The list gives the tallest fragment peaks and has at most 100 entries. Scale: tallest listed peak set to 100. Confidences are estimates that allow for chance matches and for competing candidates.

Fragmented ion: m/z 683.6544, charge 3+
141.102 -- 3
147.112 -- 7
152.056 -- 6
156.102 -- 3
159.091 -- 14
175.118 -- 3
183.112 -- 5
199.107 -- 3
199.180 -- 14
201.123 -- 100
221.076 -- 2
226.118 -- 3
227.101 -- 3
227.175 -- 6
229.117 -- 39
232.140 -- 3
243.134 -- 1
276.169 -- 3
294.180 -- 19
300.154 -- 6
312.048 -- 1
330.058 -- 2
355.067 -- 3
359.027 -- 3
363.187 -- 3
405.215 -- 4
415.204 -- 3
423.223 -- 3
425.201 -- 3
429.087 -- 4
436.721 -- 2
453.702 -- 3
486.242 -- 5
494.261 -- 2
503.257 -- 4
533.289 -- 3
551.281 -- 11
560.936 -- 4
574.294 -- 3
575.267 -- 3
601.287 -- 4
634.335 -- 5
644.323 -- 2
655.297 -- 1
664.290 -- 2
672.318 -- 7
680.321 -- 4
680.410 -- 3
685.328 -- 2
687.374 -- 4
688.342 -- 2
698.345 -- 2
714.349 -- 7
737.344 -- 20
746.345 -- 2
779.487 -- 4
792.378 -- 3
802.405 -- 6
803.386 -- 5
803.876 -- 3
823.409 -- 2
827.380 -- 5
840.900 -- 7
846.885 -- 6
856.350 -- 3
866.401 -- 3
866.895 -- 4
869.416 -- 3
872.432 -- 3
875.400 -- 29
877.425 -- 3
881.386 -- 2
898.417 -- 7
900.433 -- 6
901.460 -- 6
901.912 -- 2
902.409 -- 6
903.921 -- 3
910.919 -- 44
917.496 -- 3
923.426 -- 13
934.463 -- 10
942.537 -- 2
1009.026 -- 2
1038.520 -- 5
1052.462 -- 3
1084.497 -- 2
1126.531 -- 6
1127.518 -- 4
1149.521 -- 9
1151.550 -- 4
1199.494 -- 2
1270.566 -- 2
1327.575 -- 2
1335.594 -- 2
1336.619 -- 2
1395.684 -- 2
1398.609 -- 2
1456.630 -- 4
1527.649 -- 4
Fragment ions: 147.112 y1 +K; 294.180 y2 +F; 423.223 y3 +E; 494.261 y4 +A; 551.281 y5 +G; 680.321 y6 +E; 737.344 y7 +G; 923.426 y8 +W; 1052.462 y9 +E; 1149.521 y10 +P; 575.267 y10(2+); 1335.594 y11 +W; 746.345 y12(2+) +R; 803.386 y13(2+) +N; 846.885 y14(2+) +S; 875.400 y15(2+) +G; 910.919 y16(2+) +A; 229.117 b2 +DL; 300.154 b3 +A; 714.349 b7; 900.433 b8 +W; 1126.531 b10 +PE; 685.328 b12(2+) +WG; 276.169 y2-18; 405.215 y3-18; 453.702 y8-17(2+); 866.401 y15-18(2+); 866.895 y15-17(2+); 901.912 y16-18(2+); 902.409 y16-17(2+); 201.123 a2; 872.432 a8; 199.107 internal PE-28; 227.101 internal PE; 415.204 internal GSNR; 159.091 Imm-W
Proposed peptides:
#1 DLAGSNRWPEWGEGAEFK	0.99
Elemental formula: C92H129N25O29
Calculated monoisotopic mass: 2047.9388 Da
Precursor error: +1.3 ppm
Explained intensity: 63%
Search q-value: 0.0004
Source protein: M28-family zinc peptidase (CCNA_03205, A0A0H3CE84)
Residues: 522-539
Order taken from the database: D1-L2
Probable co-eluting peptide: DKPLQSFDSVGGWTGITDK, charge 3, m/z 684.34; its peaks: 363.187 y3; 533.289 y5; 634.335 y6; 934.463 y9

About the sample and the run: Biological source: Caulobacter vibrioides NA1000. Recorded for this sample: strain: NA1000; material: cells; genotype: wild type; time: exponential phase; medium: PYE; extract: SCX fraction, IMAC phosphopeptide enrichment. The sample was digested using trypsin. Instrument: Q Exactive (fragmentation by HCD).